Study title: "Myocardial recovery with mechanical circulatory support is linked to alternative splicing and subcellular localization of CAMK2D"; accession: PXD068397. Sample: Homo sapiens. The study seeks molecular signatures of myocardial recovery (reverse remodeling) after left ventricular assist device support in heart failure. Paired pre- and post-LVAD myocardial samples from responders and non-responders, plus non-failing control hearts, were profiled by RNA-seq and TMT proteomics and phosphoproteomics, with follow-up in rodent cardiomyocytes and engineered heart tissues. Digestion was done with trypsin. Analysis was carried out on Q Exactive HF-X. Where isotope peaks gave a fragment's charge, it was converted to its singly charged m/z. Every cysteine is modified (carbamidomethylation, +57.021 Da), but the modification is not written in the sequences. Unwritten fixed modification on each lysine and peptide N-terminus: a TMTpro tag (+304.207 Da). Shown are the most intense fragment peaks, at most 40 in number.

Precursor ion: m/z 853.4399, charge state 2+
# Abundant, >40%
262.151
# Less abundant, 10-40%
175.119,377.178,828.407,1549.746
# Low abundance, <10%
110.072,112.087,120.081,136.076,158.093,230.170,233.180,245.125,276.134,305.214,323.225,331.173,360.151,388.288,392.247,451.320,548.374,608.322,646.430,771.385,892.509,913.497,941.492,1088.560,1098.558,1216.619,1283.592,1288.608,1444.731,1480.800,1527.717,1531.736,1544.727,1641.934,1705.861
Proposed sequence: STDYGIFQIN(+0.98)SR (prob. 99%)
Chemical formula: C69[13C]7H117N17[15N]2O25 | Precursor mass error: +0.5 ppm | Cleavages seen: 10 of 11 | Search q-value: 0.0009 | Protein match: Lysozyme C (LYZ, P61626) | Protein positions: 69-80 | Species: Homo sapiens | Neutral mass: 1704.865 Da | Residues the ladder does not order: T2-D3
Ions assigned:
112.087 → imm R-NH3
120.081 → imm F
136.076 → imm Y
158.093 → y(1)-NH3
175.119 → y(1)
245.125 → y(2)-NH3
262.151 → y(2)
276.134 → int. FQ
305.214 → intact tag
360.151 → y(3)-NH3
377.178 → y(3)
392.247 → b(1)
608.322 → b(3)
771.385 → b(4)
828.407 → b(5)
913.497 → a(6)
941.492 → b(6)
1088.560 → b(7)
1098.558 → y(9)
1216.619 → b(8)
1444.731 → b(10)